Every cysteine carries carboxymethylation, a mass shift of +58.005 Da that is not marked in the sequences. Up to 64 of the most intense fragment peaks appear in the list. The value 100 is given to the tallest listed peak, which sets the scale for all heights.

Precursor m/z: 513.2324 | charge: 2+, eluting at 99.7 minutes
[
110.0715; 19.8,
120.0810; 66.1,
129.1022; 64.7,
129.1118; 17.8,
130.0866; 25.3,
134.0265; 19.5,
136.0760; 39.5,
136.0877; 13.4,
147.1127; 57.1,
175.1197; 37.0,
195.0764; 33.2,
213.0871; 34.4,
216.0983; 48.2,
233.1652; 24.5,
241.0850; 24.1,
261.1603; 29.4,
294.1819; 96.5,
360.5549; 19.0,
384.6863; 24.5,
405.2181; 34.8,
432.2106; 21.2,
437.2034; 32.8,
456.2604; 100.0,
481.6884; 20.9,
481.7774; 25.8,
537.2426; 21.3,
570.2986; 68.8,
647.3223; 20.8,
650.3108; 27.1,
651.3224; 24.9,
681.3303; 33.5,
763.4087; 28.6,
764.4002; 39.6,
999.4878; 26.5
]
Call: (pyro)-QESQFEFK - 0.98
Intensity explained: 43%; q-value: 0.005; Protein: Membrane-associated guanylate kinase, WW and PDZ domain-containing protein 1 (MAGI1, Q96QZ7); Organism: Homo sapiens; Neutral mass: 1024.450 Da; Residues whose order the peaks leave open: Q1-E2, S3-Q4, F5-E6
Assignments:
[
110.0715; 19.8 <?>,
120.0810; 66.1 <F immonium>,
129.1022; 64.7 <y1-H2O+>,
129.1118; 17.8 <?>,
130.0866; 25.3 <y1-NH3+>,
134.0265; 19.5 <?>,
136.0760; 39.5 <?>,
136.0877; 13.4 <?>,
147.1127; 57.1 <y1+>,
175.1197; 37.0 <?>,
195.0764; 33.2 <?>,
213.0871; 34.4 <a2+>,
216.0983; 48.2 <?>,
233.1652; 24.5 <?>,
241.0850; 24.1 <b2+>,
261.1603; 29.4 <?>,
294.1819; 96.5 <y2+>,
360.5549; 19.0 <?>,
384.6863; 24.5 <y6-NH3++>,
405.2181; 34.8 <y3-H2O+>,
432.2106; 21.2 <?>,
437.2034; 32.8 <?>,
456.2604; 100.0 <?>,
481.6884; 20.9 <?>,
481.7774; 25.8 <?>,
537.2426; 21.3 <?>,
570.2986; 68.8 <y4+>,
647.3223; 20.8 <?>,
650.3108; 27.1 <?>,
651.3224; 24.9 <?>,
681.3303; 33.5 <y5-NH3+>,
763.4087; 28.6 <?>,
764.4002; 39.6 <?>,
999.4878; 26.5 <?>
]

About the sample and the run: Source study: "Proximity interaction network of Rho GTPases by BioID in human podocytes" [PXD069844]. Organism(s): Homo sapiens. BioID proximity labelling in immortalized human podocytes with BirA-tagged RhoA, Rac1 and Cdc42 baits. Baits cover wild-type, nucleotide-free and constitutively active forms to map interactors of each nucleotide state. The sample: material: immortalized podocytes, streptavidin pulldown; treatment: BioID bait Rac1; genotype: wild type. Digestion was done with trypsin. Which instrument? Orbitrap Fusion.